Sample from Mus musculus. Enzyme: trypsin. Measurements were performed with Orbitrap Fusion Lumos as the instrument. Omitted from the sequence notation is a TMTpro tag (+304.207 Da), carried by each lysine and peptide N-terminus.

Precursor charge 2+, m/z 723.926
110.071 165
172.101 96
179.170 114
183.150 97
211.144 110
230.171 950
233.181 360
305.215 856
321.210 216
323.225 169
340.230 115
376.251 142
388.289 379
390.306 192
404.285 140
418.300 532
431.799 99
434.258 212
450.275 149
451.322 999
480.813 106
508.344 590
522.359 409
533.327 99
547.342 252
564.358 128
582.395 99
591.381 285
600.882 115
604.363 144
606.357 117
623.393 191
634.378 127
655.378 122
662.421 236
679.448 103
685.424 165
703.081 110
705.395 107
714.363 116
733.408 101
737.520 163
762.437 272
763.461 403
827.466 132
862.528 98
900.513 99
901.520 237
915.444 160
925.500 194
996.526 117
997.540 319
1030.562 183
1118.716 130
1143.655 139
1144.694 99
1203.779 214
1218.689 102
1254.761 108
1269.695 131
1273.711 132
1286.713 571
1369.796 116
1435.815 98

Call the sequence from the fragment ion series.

Given a precursor m/z of 723.926 and a charge of 2+, the neutral mass equals 1445.837 Da.

y ladder (C-terminus first), start = water + proton (19.018):
y1 451.322: +432.304 = K(+304.21)
y2 522.359: +71.037 = A
y3 685.424: +163.065 = Y
y5 900.513: +215.089 = maybe N + T, or Q + S; order not shown
How far from the last y ion to MH+? 546.33 = maybe E + L/I, after taking off the terminal +304.21; order not shown

From the N-terminus, the b series, with one proton (1.007) as its origin:
b1 418.300: +417.293 = L/I with the terminal +304.21
b2 547.342: +129.042 = E
b3 634.378: +87.036 = S
b4 762.437: +128.059 = Q
b5 925.500: +163.063 = Y
b6 996.526: +71.026 = A
What is left from the last b ion to MH+ less water: 432.31 = K(+304.21)

The spectrum is assigned to LESQYAK, calculated mass 1445.838 Da. The ladders do not distinguish L from I.

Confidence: 0.99
Peak labels:
305.215 → tag ion
390.306 → a1
418.300 → b1
451.322 → y1
522.359 → y2
547.342 → b2
634.378 → b3
685.424 → y3
762.437 → b4
900.513 → y5
925.500 → b5
996.526 → b6